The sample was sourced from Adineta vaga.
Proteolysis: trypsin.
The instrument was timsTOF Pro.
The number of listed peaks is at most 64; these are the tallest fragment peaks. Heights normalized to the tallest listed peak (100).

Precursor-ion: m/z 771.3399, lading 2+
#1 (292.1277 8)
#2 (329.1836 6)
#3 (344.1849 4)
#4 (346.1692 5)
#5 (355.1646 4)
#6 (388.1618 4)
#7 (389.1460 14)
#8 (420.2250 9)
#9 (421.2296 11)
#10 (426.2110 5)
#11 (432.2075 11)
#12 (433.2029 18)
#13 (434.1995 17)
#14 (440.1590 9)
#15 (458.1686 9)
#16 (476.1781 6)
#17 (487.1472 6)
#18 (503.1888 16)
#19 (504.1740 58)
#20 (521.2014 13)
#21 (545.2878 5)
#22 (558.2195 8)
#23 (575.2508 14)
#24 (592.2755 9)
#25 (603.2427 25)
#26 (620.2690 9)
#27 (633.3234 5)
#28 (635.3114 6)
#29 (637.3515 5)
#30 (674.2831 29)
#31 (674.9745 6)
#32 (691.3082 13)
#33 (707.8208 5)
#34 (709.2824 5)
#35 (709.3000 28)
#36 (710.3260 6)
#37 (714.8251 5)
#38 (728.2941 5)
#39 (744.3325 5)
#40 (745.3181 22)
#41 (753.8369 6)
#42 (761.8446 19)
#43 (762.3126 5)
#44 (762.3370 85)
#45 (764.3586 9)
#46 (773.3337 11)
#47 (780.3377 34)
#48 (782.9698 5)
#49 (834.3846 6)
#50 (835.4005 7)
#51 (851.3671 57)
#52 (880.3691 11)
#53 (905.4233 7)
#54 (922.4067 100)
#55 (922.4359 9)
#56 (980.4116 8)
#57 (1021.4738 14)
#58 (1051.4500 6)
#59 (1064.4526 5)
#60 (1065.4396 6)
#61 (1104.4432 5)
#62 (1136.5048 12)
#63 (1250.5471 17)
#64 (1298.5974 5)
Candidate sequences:
1. QYNDVAAAC(+57.02)EWSK, 99%
Modified residues: carbamidomethylation on C9; Formula: C66H96N18O23S; Calculated monoisotopic mass: 1540.6616 Da; Explained intensity: 66%; Bond coverage: 8 of 12; Neutral mass: 1540.665 Da
Explained peaks: 420.2250 (y(3) +WSK); 709.3000 (y(5) +C(+57.02)E); 780.3377 (y(6) +A); 851.3671 (y(7) +A); 922.4067 (y(8) +A); 1021.4738 (y(9) +V); 1136.5048 (y(10) +D); 1250.5471 (y(11) +N); 292.1277 (b(2) +QY); 521.2014 (b(4) +ND); 620.2690 (b(5) +V); 691.3082 (b(6) +A); 762.3370 (b(7) +A); 762.3126 (y(6)-H2O); 388.1618 (b(3)-H2O); 389.1460 (b(3)-NH3); 503.1888 (b(4)-H2O); 504.1740 (b(4)-NH3); 603.2427 (b(5)-NH3); 674.2831 (b(6)-NH3); 744.3325 (b(7)-H2O); 745.3181 (b(7)-NH3); 1104.4432 (b(10)-H2O); 592.2755 (a(5))